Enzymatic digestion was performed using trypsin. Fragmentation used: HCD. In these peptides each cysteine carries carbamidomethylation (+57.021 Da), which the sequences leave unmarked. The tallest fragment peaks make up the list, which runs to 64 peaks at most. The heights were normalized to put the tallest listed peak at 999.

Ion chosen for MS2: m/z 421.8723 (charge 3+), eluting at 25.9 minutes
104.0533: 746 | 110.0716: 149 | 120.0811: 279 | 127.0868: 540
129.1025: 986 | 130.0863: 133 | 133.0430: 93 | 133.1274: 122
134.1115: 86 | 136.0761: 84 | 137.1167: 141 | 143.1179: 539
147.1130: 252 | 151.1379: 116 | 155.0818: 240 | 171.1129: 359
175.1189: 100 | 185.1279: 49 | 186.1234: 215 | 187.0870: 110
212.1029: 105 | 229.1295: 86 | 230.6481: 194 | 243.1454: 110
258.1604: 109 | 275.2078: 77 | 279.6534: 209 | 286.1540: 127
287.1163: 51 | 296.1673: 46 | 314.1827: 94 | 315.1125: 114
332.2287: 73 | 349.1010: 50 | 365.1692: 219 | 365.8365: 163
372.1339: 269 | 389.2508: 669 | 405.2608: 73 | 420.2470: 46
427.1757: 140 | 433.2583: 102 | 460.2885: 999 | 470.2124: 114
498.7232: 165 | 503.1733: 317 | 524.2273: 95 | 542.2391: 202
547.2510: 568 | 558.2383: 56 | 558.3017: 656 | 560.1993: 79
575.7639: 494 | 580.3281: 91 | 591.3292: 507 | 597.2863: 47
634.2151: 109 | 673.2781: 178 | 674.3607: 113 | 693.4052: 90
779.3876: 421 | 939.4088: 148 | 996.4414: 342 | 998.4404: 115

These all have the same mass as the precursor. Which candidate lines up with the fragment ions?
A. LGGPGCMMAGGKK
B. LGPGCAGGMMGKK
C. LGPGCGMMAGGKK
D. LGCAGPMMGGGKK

Option C: LGPGCGMMAGGKK.

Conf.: firm
Peak identities: imm M at 104.0533; int GP-CO at 127.0868; y_1-H2O at 129.1025; y_1-NH3 at 130.0863; imm C(cam) at 133.0430; a_2 at 143.1179; y_1 at 147.1130; int GP at 155.0818; b_2 at 171.1129; int GK at 186.1234; int GPG at 212.1029; y_5^2 at 230.6481; int GGK at 243.1454; y_2 at 275.2078; y_6^2 at 296.1673; int AGGK at 314.1827; int PGC at 315.1125; y_3 at 332.2287; int CGM at 349.1010; y_11^3 at 365.1692; int GPGC at 372.1339; y_4 at 389.2508; y_5 at 460.2885; y_9^2 at 470.2124; y_10^2 at 498.7232; int PGCGM at 503.1733; b_6-H2O at 524.2273; b_6 at 542.2391; y_11^2 at 547.2510; y_12^2 at 575.7639; y_6 at 591.3292; int PGCGMM at 634.2151; b_7 at 673.2781; y_8 at 779.3876; y_10 at 996.4414